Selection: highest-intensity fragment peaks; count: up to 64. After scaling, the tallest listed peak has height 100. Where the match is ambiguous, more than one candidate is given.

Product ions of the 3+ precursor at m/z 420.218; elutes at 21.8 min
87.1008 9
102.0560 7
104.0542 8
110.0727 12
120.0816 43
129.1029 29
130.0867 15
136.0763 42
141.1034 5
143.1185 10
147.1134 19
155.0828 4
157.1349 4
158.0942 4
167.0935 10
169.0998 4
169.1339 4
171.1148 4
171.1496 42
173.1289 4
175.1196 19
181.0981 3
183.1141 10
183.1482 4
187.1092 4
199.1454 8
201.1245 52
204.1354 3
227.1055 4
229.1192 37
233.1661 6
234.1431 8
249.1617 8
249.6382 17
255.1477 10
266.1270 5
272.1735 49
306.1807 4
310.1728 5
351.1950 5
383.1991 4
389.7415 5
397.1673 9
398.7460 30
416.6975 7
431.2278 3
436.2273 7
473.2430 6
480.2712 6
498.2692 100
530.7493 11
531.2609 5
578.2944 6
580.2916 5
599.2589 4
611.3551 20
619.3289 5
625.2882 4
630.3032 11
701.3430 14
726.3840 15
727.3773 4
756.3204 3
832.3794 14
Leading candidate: VVDLMAH[+57.0215]MASK
P(correct): 90%
Modified residues: carbamidomethylation on H7 | Molecular formula: C53H91N15O16S2 | Calculated monoisotopic mass: 1257.6210 Da | Explained intensity: 27% | Backbone bonds with an ion: 9 of 10 | Protein: Glyceraldehyde-3-phosphate dehydrogenase (GAPDH, P04406) | Residues: 324-334 | Neutral mass: 1257.632 Da | Order taken from the database: M8-A9
Annotation:
147.1134 → y1
234.1431 → y2
436.2273 → y4
630.3032 → y5
701.3430 → y6
832.3794 → y7
416.6975 → y7++
473.2430 → y8++
530.7493 → y9++
580.2916 → y10++
199.1454 → b2
129.1029 → y1-H2O
130.0867 → y1-NH3
171.1496 → a2
397.1673 → int. MAH[+57.0215]
104.0542 → imm(M)
110.0727 → imm(H)

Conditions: The sample was sourced from Homo sapiens. Peptides were generated by digestion with trypsin. MS/MS on Q Exactive HF, fragmentation by HCD.